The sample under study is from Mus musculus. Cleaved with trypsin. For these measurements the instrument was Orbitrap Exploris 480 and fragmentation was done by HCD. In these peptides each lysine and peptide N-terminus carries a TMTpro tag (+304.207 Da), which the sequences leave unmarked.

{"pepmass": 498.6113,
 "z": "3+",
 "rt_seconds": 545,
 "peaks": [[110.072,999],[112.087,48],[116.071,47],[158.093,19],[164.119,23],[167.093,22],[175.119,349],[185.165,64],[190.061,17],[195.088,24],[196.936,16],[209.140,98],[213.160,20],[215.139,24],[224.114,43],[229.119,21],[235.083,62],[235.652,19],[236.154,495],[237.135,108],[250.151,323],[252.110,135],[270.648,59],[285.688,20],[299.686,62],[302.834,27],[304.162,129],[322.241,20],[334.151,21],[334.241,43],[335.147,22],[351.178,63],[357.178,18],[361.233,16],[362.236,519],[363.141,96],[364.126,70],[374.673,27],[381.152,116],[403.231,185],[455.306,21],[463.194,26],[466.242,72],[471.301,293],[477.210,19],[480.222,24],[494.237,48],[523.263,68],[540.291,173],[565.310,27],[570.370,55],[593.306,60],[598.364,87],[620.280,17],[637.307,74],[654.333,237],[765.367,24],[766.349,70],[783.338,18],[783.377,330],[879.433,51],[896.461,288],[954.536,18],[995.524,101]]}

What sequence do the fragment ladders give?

With m/z 498.6113 and charge 3+, the precursor has a neutral mass of 1492.812 Da.

y-ion series, C-terminus onward, starting at 19.018 (water plus a proton):
y1 175.119: +156.101 = R
y2 304.162: +129.043 = E
y3 403.231: +99.069 = V
y4 540.291: +137.060 = H
y5 654.333: +114.042 = N
y6 783.377: +129.044 = E
y7 896.461: +113.084 = L/I
y8 995.524: +99.063 = V
From the last y ion to the whole peptide (MH+): 498.30 = maybe G + H, or P + P, after taking off the terminal +304.21; order not shown

b ladder, read from the N-terminal end, beginning with a proton (1.007):
b1 362.236: +361.229 = G with the terminal +304.21
b3 598.364: +236.128 = maybe H + V; order not shown
b ion 954.536: +356.172 = a stretch that the mass alone does not identify

The complement of y 995.524 lies 137.07 from b 362.236: H

The peptide GHVLENHVER is the match, with a theoretical mass of 1492.807 Da. The steps do not tell L from I, so the letters chosen there are not shown by the ladders.

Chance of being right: 0.99
Peak identities: 110.07 Imm-H, 112.09 Imm-R-NH3, 158.09 y1-NH3, 175.12 y1, 185.17 int(VL-CO), 209.14 int(HV-CO), 213.16 int(VL), 224.11 int(NH-CO), 229.12 int(VE), 237.14 int(HV), 250.15 b2++, 252.11 int(NH), 270.65 y4++, 299.69 b3++, 304.16 y2, 334.24 a1, 351.18 int(NHV), 357.18 int(LEN), 362.24 b1, 363.14 int(ENH-H2O), 381.15 int(ENH), 403.23 y3, 471.30 a2, 480.22 int(ENHV), 494.24 int(LENH), 523.26 y4-NH3, 540.29 y4, 570.37 a3, 598.36 b3, 637.31 y5-NH3, 654.33 y5, 765.37 y6-H2O, 766.35 y6-NH3, 783.38 y6, 879.43 y7-NH3, 896.46 y7, 954.54 b6, 995.52 y8